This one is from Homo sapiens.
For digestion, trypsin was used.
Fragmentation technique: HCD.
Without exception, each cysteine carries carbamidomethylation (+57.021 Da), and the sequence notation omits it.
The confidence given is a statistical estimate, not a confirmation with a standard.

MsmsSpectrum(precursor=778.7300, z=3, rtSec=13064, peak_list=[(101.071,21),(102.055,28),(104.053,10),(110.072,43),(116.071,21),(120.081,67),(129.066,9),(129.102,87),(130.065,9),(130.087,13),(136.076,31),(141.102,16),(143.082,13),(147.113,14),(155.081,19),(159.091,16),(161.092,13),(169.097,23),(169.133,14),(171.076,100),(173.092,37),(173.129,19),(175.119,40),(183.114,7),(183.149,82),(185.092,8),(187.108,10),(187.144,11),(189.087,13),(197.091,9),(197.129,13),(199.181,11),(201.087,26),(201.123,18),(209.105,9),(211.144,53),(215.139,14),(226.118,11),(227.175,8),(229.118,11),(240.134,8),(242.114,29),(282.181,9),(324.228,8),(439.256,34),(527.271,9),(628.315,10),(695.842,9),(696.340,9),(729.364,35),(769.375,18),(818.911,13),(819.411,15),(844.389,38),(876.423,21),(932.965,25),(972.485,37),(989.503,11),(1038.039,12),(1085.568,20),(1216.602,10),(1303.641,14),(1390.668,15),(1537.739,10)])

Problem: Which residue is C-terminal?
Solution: Arginine, written R.

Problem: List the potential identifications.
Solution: STAPLLDVFSSMLKDTTSQHR
Assignment confidence: confident

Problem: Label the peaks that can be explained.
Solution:
101.071  imm Q
104.053  imm M
110.072  imm H
120.081  imm F
141.102  internal AP-CO
155.081  internal TA-H2O
161.092  a2
169.097  internal AP
171.076  b2-H2O
173.092  internal TA
175.119  y1
183.149  internal PL-CO
189.087  b2
199.181  internal LL-CO
201.123  internal LD-CO
211.144  internal PL
227.175  internal LL
229.118  internal LD
242.114  b3-H2O
282.181  internal APL
324.228  internal PLL
439.256  internal PLLD
527.271  y4
628.315  y5
695.842  y12²⁺
696.340  y12²⁺ 13C
729.364  y6
769.375  y13²⁺
818.911  y14²⁺
819.411  y14²⁺ 13C
844.389  y7
876.423  y15²⁺
932.965  y16²⁺
972.485  y8
989.503  y17²⁺
1038.039  y18²⁺
1085.568  y9
1216.602  y10
1303.641  y11
1390.668  y12
1537.739  y13